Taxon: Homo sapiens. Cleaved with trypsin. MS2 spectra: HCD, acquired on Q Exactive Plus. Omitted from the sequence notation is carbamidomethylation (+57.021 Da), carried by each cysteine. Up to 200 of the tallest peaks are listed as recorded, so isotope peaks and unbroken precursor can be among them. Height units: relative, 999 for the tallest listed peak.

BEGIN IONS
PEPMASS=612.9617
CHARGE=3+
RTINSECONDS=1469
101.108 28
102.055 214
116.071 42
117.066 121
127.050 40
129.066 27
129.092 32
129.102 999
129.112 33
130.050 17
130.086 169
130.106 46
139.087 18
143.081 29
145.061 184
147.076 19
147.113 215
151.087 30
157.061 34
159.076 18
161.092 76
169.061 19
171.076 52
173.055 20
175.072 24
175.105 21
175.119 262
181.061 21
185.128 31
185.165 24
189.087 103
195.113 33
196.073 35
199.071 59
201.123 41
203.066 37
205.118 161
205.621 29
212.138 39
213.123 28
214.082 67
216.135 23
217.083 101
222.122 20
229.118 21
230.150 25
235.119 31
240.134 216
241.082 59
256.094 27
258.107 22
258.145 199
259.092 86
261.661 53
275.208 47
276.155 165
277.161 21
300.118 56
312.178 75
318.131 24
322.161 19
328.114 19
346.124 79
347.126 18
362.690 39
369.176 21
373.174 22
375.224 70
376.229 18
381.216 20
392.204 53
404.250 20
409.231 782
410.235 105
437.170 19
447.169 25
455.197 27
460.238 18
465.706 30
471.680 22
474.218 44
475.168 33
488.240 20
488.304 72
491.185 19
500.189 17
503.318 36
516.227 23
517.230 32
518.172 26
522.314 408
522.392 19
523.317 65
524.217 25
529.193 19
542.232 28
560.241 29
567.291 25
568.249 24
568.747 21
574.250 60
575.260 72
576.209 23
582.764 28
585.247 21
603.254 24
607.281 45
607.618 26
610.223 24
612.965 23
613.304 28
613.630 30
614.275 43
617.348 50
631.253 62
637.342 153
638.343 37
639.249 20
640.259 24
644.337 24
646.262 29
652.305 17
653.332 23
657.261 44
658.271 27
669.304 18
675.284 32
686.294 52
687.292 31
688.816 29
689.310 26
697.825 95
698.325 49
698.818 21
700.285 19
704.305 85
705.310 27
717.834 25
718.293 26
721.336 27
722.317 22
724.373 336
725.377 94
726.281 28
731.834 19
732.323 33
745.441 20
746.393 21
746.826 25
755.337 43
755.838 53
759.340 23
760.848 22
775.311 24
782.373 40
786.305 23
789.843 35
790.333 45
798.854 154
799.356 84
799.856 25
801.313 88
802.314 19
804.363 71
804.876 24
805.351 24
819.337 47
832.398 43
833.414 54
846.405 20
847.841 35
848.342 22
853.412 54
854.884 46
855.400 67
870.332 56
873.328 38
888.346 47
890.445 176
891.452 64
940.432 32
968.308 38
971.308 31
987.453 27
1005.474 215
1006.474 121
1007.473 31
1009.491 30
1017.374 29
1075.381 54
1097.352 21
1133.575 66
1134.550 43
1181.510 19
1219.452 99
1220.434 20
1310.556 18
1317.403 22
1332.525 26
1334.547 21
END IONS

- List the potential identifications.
  KTSEEEKN(deam)GSEELVEK
Probability: 99%

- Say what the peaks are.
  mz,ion
147.113,y1
276.155,y2
375.224,y3
488.304,y4
617.348,y5
746.393,y6
833.414,y7
890.445,y8
1005.474,y9
1133.575,y10
567.291,y10++
760.848,y13++
804.363,y14++
854.884,y15++
230.150,b2
575.260,b5
704.305,b6
832.398,b7
474.218,b8++
675.284,b12++
731.834,b13++
129.102,y1-H2O
130.086,y1-NH3
258.145,y2-H2O
987.453,y9-H2O
212.138,b2-H2O
213.123,b2-NH3
686.294,b6-H2O
465.706,b8-NH3++
1332.525,b12-NH3
101.108,a1
607.281,p-NH3+++
328.114,SEE-H2O internal
346.124,SEE internal
447.169,TSEE internal
475.168,SEEE internal
516.227,EEEK internal
102.055,Imm-E
277.161,y2 iso1
347.126,SEE internal iso1
376.229,y3 iso1
607.618,p-NH3+++ iso1
687.292,b6-H2O iso1
705.310,b6 iso1
891.452,y8 iso1
1006.474,y9 iso1
1007.473,y9 iso2